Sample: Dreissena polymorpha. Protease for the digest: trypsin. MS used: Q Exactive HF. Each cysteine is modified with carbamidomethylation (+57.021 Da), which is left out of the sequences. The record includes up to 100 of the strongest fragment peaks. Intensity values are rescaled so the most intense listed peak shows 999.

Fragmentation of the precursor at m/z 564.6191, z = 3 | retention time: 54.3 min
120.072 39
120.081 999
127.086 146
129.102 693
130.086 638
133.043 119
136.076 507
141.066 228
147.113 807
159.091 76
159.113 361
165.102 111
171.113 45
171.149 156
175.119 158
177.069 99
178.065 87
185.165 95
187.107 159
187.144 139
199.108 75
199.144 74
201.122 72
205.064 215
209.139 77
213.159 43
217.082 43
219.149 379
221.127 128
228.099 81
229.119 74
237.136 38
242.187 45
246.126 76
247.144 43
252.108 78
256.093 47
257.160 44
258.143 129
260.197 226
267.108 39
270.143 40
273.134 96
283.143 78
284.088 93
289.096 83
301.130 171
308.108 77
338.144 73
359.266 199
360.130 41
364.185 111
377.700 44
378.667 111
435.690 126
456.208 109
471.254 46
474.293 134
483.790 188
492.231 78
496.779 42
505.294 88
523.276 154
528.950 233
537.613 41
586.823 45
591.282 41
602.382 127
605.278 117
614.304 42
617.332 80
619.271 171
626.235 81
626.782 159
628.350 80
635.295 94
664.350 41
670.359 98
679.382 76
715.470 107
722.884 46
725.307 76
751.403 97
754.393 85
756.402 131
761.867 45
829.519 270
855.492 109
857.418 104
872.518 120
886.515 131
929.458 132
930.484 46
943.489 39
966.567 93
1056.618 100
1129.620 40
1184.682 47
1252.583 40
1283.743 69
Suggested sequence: unassigned